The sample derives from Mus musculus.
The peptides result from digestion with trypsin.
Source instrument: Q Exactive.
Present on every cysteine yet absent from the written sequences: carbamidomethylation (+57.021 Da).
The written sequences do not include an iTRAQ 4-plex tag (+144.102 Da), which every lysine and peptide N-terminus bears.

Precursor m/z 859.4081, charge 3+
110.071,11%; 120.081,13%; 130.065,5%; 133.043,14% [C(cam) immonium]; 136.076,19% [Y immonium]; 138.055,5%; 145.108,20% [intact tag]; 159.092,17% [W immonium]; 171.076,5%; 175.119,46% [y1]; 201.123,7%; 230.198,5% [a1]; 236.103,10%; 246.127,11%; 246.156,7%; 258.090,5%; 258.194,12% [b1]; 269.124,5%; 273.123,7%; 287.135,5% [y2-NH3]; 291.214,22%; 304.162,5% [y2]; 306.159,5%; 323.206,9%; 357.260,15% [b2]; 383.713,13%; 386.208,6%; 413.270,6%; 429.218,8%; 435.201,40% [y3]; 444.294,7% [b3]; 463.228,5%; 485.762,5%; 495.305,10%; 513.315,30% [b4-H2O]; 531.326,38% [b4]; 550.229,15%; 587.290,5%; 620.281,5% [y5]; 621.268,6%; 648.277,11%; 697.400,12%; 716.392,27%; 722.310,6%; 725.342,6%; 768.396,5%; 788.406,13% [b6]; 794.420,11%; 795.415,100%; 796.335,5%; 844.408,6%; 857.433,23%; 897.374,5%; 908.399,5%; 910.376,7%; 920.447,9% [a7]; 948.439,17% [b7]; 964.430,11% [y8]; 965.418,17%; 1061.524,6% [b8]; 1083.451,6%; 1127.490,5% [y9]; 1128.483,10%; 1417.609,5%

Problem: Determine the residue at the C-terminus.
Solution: Residue: arginine (R).

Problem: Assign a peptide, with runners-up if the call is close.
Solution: LVSSPCCIVTSTYGWTANMER, secure, 99%

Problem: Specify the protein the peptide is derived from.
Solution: Heat shock protein HSP 90-beta (Hsp90ab1, P11499), residues 584 to 604.

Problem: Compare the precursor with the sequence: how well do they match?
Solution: The error is +1.3 ppm relative to the theoretical m/z of 859.4070.

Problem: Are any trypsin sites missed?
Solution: Zero.

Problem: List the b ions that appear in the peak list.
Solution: b1, b2, b3, b4, b6, b7 and b8.